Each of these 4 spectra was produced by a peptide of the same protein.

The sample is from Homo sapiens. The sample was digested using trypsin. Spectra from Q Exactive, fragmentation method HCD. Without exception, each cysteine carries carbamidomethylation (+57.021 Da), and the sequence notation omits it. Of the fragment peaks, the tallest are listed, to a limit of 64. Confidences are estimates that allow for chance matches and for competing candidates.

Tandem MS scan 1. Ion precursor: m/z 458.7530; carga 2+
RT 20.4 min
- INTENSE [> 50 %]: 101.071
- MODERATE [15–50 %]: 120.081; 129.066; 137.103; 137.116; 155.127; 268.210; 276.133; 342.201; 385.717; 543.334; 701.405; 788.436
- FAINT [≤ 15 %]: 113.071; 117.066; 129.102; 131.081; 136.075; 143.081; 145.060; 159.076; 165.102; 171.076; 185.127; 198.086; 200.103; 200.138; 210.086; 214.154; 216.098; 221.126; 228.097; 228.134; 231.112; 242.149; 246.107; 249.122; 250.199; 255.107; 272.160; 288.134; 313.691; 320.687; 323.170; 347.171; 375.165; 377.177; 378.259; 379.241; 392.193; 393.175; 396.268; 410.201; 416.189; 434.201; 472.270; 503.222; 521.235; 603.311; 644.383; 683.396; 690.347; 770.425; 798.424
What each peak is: y1 at 155.127; y2 at 268.210; y3 at 396.268; y4 at 543.334; y5 at 644.383; y6 at 701.405; y7 at 788.436; b2 at 129.066; b3 at 216.098; b6 at 521.235; y1-H2O at 137.116; y2-H2O at 250.199; y3-H2O at 378.259; y3-NH3 at 379.241; y5-H2O(2+) at 313.691; y6-H2O at 683.396; y6-H2O(2+) at 342.201; y7-H2O at 770.425; y7-H2O(2+) at 385.717; b3-H2O at 198.086; b4-H2O at 255.107; b6-H2O at 503.222; a2 at 101.071; internal-SG-CO at 117.066; internal-AS-CO at 131.081; internal-SG at 145.060; internal-AS at 159.076; internal-QL-CO at 214.154; internal-TF-CO at 221.126; internal-SGT-H2O at 228.097; internal-TF-H2O at 231.112; internal-QL at 242.149; internal-SGT at 246.107; internal-TF at 249.122; internal-FQ at 276.133; internal-SGTF at 393.175; internal-GTFQ at 434.201; immonium F at 120.081
Suggested sequence: GASGTFQLK(+8)
Estimated confidence: 99%

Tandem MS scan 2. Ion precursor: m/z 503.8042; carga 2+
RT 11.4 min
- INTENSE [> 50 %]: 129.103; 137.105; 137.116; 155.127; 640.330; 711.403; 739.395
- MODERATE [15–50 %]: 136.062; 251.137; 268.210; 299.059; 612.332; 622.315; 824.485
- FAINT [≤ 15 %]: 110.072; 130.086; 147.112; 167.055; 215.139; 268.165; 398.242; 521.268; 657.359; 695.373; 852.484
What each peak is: y1 at 155.127; y2 at 268.210; b2 at 268.165; b6 at 640.330; b7 at 739.395; b8 at 852.484; y1-H2O at 137.116; b2-NH3 at 251.137; b5-H2O at 521.268; b6-H2O at 622.315; a6 at 612.332; a7 at 711.403; a8 at 824.485
Suggested sequence: TR(+10)PSSTVIK(+8)
Estimated confidence: 99%

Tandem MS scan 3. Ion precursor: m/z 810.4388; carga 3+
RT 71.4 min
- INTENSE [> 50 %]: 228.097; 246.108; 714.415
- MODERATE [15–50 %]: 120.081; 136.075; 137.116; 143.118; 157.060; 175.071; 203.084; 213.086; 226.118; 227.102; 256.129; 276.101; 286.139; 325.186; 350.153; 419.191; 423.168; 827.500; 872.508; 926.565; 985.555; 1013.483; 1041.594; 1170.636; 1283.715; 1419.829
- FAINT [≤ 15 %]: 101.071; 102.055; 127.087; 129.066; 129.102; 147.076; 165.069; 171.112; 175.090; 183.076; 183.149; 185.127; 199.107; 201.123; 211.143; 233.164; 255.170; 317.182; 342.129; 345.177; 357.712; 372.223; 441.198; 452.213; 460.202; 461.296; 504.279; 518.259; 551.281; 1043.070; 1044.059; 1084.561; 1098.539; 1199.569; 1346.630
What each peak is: y1 at 185.127; y4 at 504.279; y6 at 714.415; y6(2+) at 357.712; y7 at 827.500; y8 at 926.565; y9 at 1041.594; y10 at 1170.636; y11 at 1283.715; y12 at 1419.829; y15(2+) at 872.508; y17(2+) at 985.555; y18(2+) at 1043.070; b2 at 175.071; b3 at 246.108; b4 at 345.177; b5 at 460.202; b2-H2O at 157.060; b3-H2O at 228.097; a2 at 147.076; a4 at 317.182; internal-AV-CO at 143.118; internal-AV at 171.112; internal-LP-CO at 183.149; internal-PE-CO at 199.107; internal-LP at 211.143; internal-DP at 213.086; internal-PQ at 226.118; internal-PE at 227.102; internal-AVD at 286.139; internal-PQV at 325.186; internal-DPE at 342.129; internal-VDPE at 441.198; internal-PEPQ at 452.213; internal-PQVK(+8) at 461.296; internal-PEPQV at 551.281; immonium Q at 101.071; immonium E at 102.055; immonium F at 120.081
Suggested sequence: SSAVDPEPQVK(+8)LEDVLPLAFTR(+10)
Estimated confidence: 99%

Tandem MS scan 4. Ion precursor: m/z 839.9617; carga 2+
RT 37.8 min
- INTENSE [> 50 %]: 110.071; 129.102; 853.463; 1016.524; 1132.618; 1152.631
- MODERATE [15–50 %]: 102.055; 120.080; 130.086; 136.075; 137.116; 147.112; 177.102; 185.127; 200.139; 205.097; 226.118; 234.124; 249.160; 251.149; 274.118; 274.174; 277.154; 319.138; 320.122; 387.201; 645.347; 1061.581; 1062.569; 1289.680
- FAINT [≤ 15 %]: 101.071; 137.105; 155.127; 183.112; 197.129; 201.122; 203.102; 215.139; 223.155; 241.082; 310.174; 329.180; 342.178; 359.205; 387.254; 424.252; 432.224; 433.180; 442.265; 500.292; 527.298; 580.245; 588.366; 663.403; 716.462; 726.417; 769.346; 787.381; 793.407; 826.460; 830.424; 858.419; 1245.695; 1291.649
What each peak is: y1 at 185.127; y7 at 853.463; y8 at 1016.524; y9 at 1152.631; y10 at 1289.680; y10(2+) at 645.347; b2 at 277.154; b4 at 527.298; b5 at 663.403; b6 at 826.460; a2 at 249.160; immonium E at 102.055; immonium H at 110.071; immonium Y at 136.075
Suggested sequence: YIIHK(+8)YPSLELER(+10)
Estimated confidence: 90%

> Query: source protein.
Heterochromatin protein 1-binding protein 3 (HP1BP3, Q5SSJ5).

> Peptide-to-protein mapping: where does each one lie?
YIIHKYPSLELER (186-198), SSAVDPEPQVKLEDVLPLAFTR (248-269), GASGTFQLK (321-329), TRPSSTVIK (509-517).

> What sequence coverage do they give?
Coverage 10% (53/553 residues).